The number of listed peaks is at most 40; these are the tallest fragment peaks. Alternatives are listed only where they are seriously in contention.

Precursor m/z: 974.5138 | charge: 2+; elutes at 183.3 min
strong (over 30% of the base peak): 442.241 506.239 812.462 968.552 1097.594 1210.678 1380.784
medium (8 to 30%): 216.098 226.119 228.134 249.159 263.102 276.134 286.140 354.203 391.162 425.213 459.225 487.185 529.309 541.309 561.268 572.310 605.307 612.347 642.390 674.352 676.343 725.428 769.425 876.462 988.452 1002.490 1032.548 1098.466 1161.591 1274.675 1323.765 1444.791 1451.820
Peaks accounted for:
y_4 506.24
y_5 +V 605.31
y_6 +A 676.34
y_8 +SL 876.46
y_10 +GV 1032.55
y_11 +E 1161.59
y_12 +L 1274.68
y_14 +GL 1444.79
b_3 +GLD 286.14
b_6 +FAG 561.27
b_7 +L 674.35
y_4-CH4SO 442.24
y_5-CH4SO 541.31
y_6-CH4SO 612.35
y_7-CH4SO 725.43
y_8-CH4SO 812.46
y_10-CH4SO 968.55
y_11-CH4SO 1097.59
y_12-CH4SO 1210.68
y_13-CH4SO 1323.77
y_14-CH4SO 1380.78
y_15-CH4SO 1451.82
b_8-H2O 769.43
internal FAG 276.13
internal DFAG 391.16
Candidate sequences: {"GLDFAGLLEGVSLAVPSM(ox)R": 0.99}
Mods: oxidation on M18; Calculated monoisotopic mass: 1947.0135 Da; Error: -0.3 ppm; Bonds covered: 10 of 18; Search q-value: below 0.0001; Protein match: tRNA-2-methylthio-N(6)-dimethylallyladenosine synthase (miaB, Q8KB05); Residues: 218-236; Observed mass: 1947.013 Da

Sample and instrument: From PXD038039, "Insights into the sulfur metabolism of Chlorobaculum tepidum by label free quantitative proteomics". Origin (species): Chlorobaculum tepidum TLS. The enzyme used for digestion was trypsin. Fragmentation = HCD.